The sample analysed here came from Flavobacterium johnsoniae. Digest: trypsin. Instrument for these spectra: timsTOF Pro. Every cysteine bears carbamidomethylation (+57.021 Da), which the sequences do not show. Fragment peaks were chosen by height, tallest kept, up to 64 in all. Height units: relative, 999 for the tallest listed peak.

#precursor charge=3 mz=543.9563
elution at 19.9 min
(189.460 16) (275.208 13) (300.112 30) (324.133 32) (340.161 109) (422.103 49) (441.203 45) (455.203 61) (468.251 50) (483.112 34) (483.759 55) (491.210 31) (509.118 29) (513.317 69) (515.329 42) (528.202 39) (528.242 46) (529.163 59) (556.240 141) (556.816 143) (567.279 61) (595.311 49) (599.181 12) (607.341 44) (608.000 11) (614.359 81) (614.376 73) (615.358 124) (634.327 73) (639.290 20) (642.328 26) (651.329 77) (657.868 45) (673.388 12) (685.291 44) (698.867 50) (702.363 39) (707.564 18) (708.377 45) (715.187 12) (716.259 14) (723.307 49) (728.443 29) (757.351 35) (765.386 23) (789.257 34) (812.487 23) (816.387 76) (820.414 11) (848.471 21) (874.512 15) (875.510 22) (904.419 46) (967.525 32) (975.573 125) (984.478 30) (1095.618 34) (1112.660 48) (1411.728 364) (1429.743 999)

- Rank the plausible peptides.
    SIDTTHTFITTHKK (very high, 99%)

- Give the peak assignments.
  y2 275.208 | internal-TTH 340.161 | y4 513.317 | y9++ 556.816 | y10++ 607.341 | y5 614.359 | y11++ 657.868 | y7 874.512 | y8 975.573 | y12-H2O 1411.728 | y12 1429.743

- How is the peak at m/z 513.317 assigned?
  m/z 513.317 = y4; the last 4 residues (THKK), charge 1+.

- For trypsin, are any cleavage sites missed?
  1 (after K13).